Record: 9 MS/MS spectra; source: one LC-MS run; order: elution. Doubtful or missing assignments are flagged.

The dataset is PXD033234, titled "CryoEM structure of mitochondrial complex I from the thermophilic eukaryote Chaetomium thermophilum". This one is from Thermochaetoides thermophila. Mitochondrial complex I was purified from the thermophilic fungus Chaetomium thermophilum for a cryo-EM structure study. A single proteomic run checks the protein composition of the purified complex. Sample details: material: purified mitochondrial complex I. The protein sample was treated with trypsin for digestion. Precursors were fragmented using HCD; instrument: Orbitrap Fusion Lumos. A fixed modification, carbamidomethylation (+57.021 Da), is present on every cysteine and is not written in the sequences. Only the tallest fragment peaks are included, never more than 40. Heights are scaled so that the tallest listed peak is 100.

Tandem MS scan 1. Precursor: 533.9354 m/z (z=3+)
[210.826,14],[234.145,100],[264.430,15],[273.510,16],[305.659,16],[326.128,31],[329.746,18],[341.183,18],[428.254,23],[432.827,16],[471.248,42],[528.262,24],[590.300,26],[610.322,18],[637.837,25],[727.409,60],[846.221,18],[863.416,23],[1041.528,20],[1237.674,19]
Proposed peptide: MGHAGAIVSGGKGGADSK, probability 60%; alternatively another sequence or form, probability 40%
Assigned peaks:
[210.826,14] [?],[234.145,100] [y2],[264.430,15] [?],[273.510,16] [?],[305.659,16] [?],[326.128,31] [b3],[329.746,18] [?],[341.183,18] [?],[428.254,23] [?],[432.827,16] [?],[471.248,42] [y16^3+],[528.262,24] [precursor-NH3^3+],[590.300,26] [?],[610.322,18] [?],[637.837,25] [y15^2+],[727.409,60] [?],[846.221,18] [?],[863.416,23] [y10],[1041.528,20] [?],[1237.674,19] [?]

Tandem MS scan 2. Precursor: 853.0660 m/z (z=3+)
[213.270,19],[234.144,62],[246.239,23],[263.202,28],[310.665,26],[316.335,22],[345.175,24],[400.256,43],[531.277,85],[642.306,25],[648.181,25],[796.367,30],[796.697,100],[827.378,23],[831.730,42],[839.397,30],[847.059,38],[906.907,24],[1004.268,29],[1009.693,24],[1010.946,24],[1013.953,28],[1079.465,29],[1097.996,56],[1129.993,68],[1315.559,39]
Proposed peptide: AVKTEDTAAQQVM[Oxidation]EHQDQPAESK, probability 90%
Mods: oxidation on M13; Molecular formula: C104H169N31O42S; Calculated monoisotopic mass: 2556.1762 Da; Mass error: -0.0 ppm; Residues the ladder does not order: A1-V2, E5-T7, A8-V12, M13-Q18, P19-A20, S22-K23
Assigned peaks:
[213.270,19] [?],[234.144,62] [y2],[246.239,23] [?],[263.202,28] [?],[310.665,26] [?],[316.335,22] [?],[345.175,24] [y3-H2O],[400.256,43] [b4],[531.277,85] [y5],[642.306,25] [y6-NH3],[648.181,25] [?],[796.367,30] [y21^3+],[796.697,100] [?],[827.378,23] [?],[831.730,42] [precursor-CH4SO^3+],[839.397,30] [?],[847.059,38] [precursor-H2O^3+],[906.907,24] [y16^2+],[1004.268,29] [?],[1009.693,24] [?],[1010.946,24] [?],[1013.953,28] [b18^2+],[1079.465,29] [y19^2+],[1097.996,56] [b20^2+],[1129.993,68] [y20^2+],[1315.559,39] [y11]

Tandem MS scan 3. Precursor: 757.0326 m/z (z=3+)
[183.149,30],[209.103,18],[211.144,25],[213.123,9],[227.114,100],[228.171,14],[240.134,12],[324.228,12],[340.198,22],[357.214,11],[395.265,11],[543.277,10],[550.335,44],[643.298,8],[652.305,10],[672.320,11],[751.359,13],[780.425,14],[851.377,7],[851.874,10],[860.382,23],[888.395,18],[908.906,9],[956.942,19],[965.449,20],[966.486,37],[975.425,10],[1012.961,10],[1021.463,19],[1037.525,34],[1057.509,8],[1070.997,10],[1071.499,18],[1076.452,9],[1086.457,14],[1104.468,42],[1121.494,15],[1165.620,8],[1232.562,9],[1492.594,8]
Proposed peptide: KVEGEESESEKAGETEPLIAH, probability 99%
Mods: none; Molecular formula: C95H153N25O39; Calculated monoisotopic mass: 2268.0758 Da; Mass error: +0.1 ppm; Residues the ladder does not order: G4-E5, S7-E8, G13-E14, T15-E16
Assigned peaks:
[183.149,30] [?],[209.103,18] [y2-H2O],[211.144,25] [b2-NH3],[213.123,9] [?],[227.114,100] [y2],[228.171,14] [b2],[240.134,12] [?],[324.228,12] [internal PLI],[340.198,22] [y3],[357.214,11] [b3],[395.265,11] [internal PLIA],[543.277,10] [b5],[550.335,44] [y5],[643.298,8] [b12-H2O^2+],[652.305,10] [b12^2+],[672.320,11] [b6],[751.359,13] [precursor-NH3^3+],[780.425,14] [y7],[851.377,7] [b16-H2O^2+],[851.874,10] [b16-NH3^2+],[860.382,23] [b16^2+],[888.395,18] [b8],[908.906,9] [b17^2+],[956.942,19] [y18^2+],[965.449,20] [b18^2+],[966.486,37] [y9],[975.425,10] [b9],[1012.961,10] [?],[1021.463,19] [y19^2+],[1037.525,34] [y10],[1057.509,8] [b20^2+],[1070.997,10] [y20^2+],[1071.499,18] [y20^2+ isotope],[1076.452,9] [?],[1086.457,14] [b10-H2O],[1104.468,42] [b10],[1121.494,15] [?],[1165.620,8] [y11],[1232.562,9] [b11],[1492.594,8] [?]

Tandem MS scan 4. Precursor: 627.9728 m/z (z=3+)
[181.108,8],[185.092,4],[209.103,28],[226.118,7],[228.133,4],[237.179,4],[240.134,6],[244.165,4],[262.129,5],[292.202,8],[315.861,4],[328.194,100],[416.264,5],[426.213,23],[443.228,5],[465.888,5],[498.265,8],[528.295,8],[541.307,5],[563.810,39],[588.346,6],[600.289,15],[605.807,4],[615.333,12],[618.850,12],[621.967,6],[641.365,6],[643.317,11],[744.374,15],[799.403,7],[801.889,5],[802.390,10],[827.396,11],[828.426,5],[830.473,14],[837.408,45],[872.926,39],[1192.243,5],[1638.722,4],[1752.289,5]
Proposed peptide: HAADEEARAEVDVLNSR, probability 90%
Mods: none; Molecular formula: C76H124N26O30; Calculated monoisotopic mass: 1880.8977 Da; Mass error: -0.6 ppm; Residues the ladder does not order: A7-D12, V13-R17
Assigned peaks:
[181.108,8] [a2],[185.092,4] [?],[209.103,28] [b2],[226.118,7] [?],[228.133,4] [?],[237.179,4] [?],[240.134,6] [?],[244.165,4] [?],[262.129,5] [b3-H2O],[292.202,8] [?],[315.861,4] [?],[328.194,100] [?],[416.264,5] [?],[426.213,23] [?],[443.228,5] [?],[465.888,5] [?],[498.265,8] [?],[528.295,8] [?],[541.307,5] [?],[563.810,39] [?],[588.346,6] [y5],[600.289,15] [?],[605.807,4] [?],[615.333,12] [y11^2+],[618.850,12] [?],[621.967,6] [precursor-H2O^3+],[641.365,6] [?],[643.317,11] [?],[744.374,15] [y13^2+],[799.403,7] [?],[801.889,5] [y14^2+],[802.390,10] [y14^2+ isotope],[827.396,11] [?],[828.426,5] [?],[830.473,14] [?],[837.408,45] [y15^2+],[872.926,39] [y16^2+],[1192.243,5] [?],[1638.722,4] [?],[1752.289,5] [?]

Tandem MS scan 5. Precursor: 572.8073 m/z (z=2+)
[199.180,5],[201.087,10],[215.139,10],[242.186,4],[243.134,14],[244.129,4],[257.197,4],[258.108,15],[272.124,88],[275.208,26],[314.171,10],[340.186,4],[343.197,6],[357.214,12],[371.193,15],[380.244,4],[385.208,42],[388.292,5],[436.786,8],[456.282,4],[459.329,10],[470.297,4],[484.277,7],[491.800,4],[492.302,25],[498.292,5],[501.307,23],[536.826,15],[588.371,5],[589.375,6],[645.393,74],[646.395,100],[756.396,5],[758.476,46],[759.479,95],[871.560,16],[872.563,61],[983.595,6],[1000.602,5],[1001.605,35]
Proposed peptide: GNLNAAAASLSR, probability 60%; alternatively another sequence or form, probability 40%
Assigned peaks: -
Looks chimeric with: AAELIGEAIKK [z=2] - b3 272.124, y2 275.208, b4 385.208, y3 388.292, y4 459.329, b5 498.292, y5 588.371, y6 645.393, y7 758.476, y8 871.560, y9 1000.602

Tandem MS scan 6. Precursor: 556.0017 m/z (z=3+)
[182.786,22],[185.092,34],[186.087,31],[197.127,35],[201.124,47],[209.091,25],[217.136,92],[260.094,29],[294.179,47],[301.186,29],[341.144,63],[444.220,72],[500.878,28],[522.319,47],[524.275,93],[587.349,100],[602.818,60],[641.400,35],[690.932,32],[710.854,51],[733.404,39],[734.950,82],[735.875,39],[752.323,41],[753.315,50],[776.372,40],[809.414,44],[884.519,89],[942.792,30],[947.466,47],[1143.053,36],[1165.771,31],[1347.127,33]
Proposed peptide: TPSVGVIKPTNVQVVK, probability 60%; alternatively another sequence or form, probability 40%
Assigned peaks:
[182.786,22] [?],[185.092,34] [?],[186.087,31] [?],[197.127,35] [?],[201.124,47] [?],[209.091,25] [?],[217.136,92] [?],[260.094,29] [?],[294.179,47] [?],[301.186,29] [?],[341.144,63] [?],[444.220,72] [?],[500.878,28] [?],[522.319,47] [y15^3+],[524.275,93] [?],[587.349,100] [?],[602.818,60] [?],[641.400,35] [y12^2+],[690.932,32] [y13^2+],[710.854,51] [?],[733.404,39] [?],[734.950,82] [?],[735.875,39] [?],[752.323,41] [?],[753.315,50] [?],[776.372,40] [?],[809.414,44] [?],[884.519,89] [y8],[942.792,30] [?],[947.466,47] [?],[1143.053,36] [?],[1165.771,31] [?],[1347.127,33] [?]

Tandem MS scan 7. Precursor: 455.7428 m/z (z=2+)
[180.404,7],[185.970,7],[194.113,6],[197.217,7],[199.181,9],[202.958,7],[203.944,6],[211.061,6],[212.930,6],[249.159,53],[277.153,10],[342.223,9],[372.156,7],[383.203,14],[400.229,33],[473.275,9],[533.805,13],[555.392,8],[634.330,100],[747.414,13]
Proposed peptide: YISFPAGR, probability 90%
Mods: none; Molecular formula: C43H63N11O11; Calculated monoisotopic mass: 909.4709 Da; Mass error: +0.2 ppm; Residues the ladder does not order: S3-F4, P5-R8
Assigned peaks:
[180.404,7] [?],[185.970,7] [?],[194.113,6] [?],[197.217,7] [?],[199.181,9] [?],[202.958,7] [?],[203.944,6] [?],[211.061,6] [?],[212.930,6] [?],[249.159,53] [a2],[277.153,10] [b2],[342.223,9] [?],[372.156,7] [?],[383.203,14] [y4-NH3],[400.229,33] [y4],[473.275,9] [?],[533.805,13] [?],[555.392,8] [?],[634.330,100] [y6],[747.414,13] [y7]

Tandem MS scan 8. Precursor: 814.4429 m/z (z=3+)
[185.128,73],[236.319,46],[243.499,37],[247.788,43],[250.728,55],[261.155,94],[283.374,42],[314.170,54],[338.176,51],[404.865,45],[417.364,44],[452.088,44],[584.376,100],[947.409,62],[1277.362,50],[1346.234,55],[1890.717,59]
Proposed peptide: AIELEKETKPTCMNVLPLINK, probability 60%; alternatively another sequence or form, probability 40%
Assigned peaks:
[185.128,73] [b2],[236.319,46] [?],[243.499,37] [?],[247.788,43] [?],[250.728,55] [?],[261.155,94] [y2],[283.374,42] [?],[314.170,54] [b3],[338.176,51] [?],[404.865,45] [?],[417.364,44] [?],[452.088,44] [?],[584.376,100] [y5],[947.409,62] [?],[1277.362,50] [?],[1346.234,55] [?],[1890.717,59] [?]

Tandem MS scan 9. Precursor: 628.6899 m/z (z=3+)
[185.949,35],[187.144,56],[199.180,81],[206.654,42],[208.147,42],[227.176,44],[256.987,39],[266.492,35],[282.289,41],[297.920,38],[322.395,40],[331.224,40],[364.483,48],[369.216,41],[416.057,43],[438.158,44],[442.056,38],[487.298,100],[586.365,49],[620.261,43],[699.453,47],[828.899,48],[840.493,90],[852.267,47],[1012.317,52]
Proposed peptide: TLAINAAKDASELVAQLR, probability 60%; alternatively another sequence or form, probability 40%
Assigned peaks:
[185.949,35] [?],[187.144,56] [a2],[199.180,81] [?],[206.654,42] [?],[208.147,42] [?],[227.176,44] [?],[256.987,39] [?],[266.492,35] [?],[282.289,41] [?],[297.920,38] [?],[322.395,40] [?],[331.224,40] [?],[364.483,48] [?],[369.216,41] [?],[416.057,43] [?],[438.158,44] [?],[442.056,38] [?],[487.298,100] [y4],[586.365,49] [y5],[620.261,43] [?],[699.453,47] [y6],[828.899,48] [?],[840.493,90] [?],[852.267,47] [?],[1012.317,52] [?]